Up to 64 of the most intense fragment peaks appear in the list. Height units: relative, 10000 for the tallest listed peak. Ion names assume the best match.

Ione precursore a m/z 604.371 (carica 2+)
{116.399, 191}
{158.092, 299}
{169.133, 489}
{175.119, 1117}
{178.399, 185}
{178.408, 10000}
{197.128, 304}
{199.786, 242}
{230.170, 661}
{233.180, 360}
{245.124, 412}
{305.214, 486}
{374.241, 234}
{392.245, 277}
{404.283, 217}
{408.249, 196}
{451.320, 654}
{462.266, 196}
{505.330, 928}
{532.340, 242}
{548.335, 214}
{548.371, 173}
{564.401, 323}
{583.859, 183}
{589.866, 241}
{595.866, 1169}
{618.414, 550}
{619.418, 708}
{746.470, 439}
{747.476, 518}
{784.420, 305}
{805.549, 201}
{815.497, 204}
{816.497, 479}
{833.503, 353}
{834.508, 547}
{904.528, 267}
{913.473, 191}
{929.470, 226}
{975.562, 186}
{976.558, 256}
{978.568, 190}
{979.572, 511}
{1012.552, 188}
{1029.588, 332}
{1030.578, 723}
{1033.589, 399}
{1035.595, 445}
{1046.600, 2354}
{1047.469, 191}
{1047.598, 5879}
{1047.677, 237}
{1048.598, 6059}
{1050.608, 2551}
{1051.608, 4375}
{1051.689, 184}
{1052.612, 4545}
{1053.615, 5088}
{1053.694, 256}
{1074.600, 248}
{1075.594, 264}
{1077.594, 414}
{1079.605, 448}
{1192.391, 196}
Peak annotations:
y1 175.119
y4 462.266
y7 816.497
b1 392.245
b2 505.330
b3 618.414
b4 746.470
b5 833.503
y1-NH3 158.092
y2-NH3 245.124
b5-H2O 815.497
cleaved tag 305.214
Shortlist: {"(tmtpro)-SLLQSLSR": "90%"}
Theoretical neutral mass: 1206.7257 Da
Share of listed intensity explained: 9%
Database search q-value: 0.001
Source protein: Unconventional myosin-IXb (MYO9B, Q13459)
Location: 762-769
Organism: Homo sapiens
Precursor neutral mass: 1206.727 Da

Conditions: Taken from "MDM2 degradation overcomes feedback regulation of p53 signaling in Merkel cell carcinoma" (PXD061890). The material is from Homo sapiens. Proteolysis: trypsin. Acquisition details: instrument Orbitrap Fusion Lumos, fragmentation HCD.